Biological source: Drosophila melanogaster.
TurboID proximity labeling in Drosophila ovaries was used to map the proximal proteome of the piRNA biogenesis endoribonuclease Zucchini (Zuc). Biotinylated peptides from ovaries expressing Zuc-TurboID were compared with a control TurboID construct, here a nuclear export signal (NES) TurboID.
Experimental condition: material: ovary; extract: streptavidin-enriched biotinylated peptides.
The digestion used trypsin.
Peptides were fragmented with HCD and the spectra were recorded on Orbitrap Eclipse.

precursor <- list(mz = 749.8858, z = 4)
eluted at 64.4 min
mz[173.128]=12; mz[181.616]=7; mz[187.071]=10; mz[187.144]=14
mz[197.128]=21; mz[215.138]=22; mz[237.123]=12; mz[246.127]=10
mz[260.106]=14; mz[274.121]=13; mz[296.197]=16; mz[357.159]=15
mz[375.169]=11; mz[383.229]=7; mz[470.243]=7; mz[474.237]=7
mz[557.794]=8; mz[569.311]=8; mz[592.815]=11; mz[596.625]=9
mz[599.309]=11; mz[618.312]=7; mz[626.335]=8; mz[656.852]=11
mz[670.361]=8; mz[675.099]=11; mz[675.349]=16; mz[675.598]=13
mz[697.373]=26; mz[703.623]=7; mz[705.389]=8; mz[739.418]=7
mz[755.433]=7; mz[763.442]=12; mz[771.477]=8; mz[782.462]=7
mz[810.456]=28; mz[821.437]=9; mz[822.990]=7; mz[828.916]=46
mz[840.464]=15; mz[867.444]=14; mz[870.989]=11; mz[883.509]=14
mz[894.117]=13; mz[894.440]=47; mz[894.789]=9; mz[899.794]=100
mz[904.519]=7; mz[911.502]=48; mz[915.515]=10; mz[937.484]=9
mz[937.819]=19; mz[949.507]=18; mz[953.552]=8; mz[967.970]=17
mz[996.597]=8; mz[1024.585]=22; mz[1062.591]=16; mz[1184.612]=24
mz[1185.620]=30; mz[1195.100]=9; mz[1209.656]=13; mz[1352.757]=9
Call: ADLPGRPLELFMC(cam)SVLKRQGYGEGFR [very likely]
Mods: carbamidomethylation on C13
Elemental formula: C133H210N38O37S2
Monoisotopic mass: 2995.5161 Da
Share of listed intensity explained: 38%
Bond coverage: 9 of 25
Observed mass: 2995.514 Da
Order not fixed by the main ion series: A1-D2, G5-E9, C13-S14, V15-L16, K17-R26
Identified fragments:
* 599.31 = y10^2+
* 705.39 = y12^2+
* 828.92 = y14^2+
* 894.44 = y15^2+
* 596.63 = y15^3+
* 967.97 = y16^2+
* 867.44 = y22^3+
* 899.79 = y23^3+
* 675.10 = y23^4+
* 937.48 = y24^3+
* 187.07 = b2
* 949.51 = b9
* 1062.59 = b10
* 1209.66 = b11
* 675.35 = y23^4+ isotope
* 675.60 = y23^4+ 2nd isotope
* 937.82 = y24^3+ isotope